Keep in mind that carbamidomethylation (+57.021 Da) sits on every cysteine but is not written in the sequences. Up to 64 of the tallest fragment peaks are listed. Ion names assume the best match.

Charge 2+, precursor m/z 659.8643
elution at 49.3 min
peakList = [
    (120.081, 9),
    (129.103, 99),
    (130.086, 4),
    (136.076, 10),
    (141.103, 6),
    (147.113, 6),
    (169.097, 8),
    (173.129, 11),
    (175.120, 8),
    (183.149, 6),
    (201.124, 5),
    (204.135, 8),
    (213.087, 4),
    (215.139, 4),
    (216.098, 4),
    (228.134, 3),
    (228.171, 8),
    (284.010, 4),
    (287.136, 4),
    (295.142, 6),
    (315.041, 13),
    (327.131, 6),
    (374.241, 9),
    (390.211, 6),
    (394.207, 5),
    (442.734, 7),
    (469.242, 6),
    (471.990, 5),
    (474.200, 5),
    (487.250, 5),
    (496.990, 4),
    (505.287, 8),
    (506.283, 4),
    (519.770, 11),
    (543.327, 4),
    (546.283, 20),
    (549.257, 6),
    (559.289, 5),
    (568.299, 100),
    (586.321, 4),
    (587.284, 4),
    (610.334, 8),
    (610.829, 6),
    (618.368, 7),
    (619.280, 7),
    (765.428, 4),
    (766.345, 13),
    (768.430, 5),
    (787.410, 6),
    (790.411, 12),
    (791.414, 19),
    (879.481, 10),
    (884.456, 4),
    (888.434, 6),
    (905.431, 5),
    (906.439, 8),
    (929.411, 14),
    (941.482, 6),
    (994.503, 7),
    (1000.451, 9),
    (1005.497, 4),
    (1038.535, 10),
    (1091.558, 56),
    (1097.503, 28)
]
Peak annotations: 147.113 (y1); 204.135 (y2); 374.241 (y4); 505.287 (y5); 618.368 (y6); 765.428 (y7); 879.481 (y8); 994.503 (y9); 1091.558 (y10); 546.283 (y10^2+); 610.334 (y11^2+); 228.171 (b2); 129.103 (y1-18); 130.086 (y1-17); 228.134 (GLG internal); 327.131 (PDN internal); 474.200 (PDNF internal); 587.284 (PDNFL internal); 120.081 (imm. F)
ID: VKPDNFLMGLGK
Assignment confidence: almost certain
Modified residues: none
Molecular formula: C60H99N15O16S
Calculated mass: 1317.7115 Da
Precursor error: +1.9 ppm
Share of listed intensity explained: 40%
Bonds covered: 10 of 11
Neutral mass: 1317.714 Da
Residues whose order the peaks leave open: G9-L10

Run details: The sample material stems from Homo sapiens. The spectra were recorded with HCD fragmentation.